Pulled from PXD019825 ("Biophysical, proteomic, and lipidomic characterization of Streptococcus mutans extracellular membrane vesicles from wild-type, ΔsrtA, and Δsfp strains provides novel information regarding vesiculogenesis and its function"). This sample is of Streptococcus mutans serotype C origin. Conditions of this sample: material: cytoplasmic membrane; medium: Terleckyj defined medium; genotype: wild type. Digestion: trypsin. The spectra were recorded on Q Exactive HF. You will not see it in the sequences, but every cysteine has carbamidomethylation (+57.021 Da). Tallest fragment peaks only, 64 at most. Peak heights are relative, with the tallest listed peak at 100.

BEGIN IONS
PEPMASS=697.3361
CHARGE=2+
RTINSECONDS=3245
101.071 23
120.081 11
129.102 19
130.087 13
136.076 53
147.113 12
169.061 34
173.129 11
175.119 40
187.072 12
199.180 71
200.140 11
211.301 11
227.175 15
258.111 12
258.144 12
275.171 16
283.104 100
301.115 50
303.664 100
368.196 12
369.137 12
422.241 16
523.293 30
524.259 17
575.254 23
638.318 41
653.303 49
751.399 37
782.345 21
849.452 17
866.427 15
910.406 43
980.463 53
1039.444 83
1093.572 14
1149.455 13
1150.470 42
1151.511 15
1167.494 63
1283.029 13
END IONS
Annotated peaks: Q immonium at 101.071; F immonium at 120.081; y1-H2O at 129.102; y1-NH3 at 130.087; y1 at 147.113; b2-H2O at 169.061; b2 at 187.072; y2-NH3 at 258.144; y2 at 275.171; b3-H2O at 283.104; b3 at 301.115; y3 at 422.241; y4 at 523.293; y5 at 638.318; y6 at 751.399; y7 at 866.427; y8 at 980.463; y9 at 1093.572
Best candidate: EGNLNDLDTFQK
Conf.: 99%
Mods: none
Chemical formula: C59H92N16O23
Calculated monoisotopic mass: 1392.6521 Da
Protein: NAD(P)H-dependent oxidoreductase (IGS65_002800, A0AAX1K3X4)
Position in protein: 152-163
Protein's organism: Streptococcus mutans
Observed mass: 1392.658 Da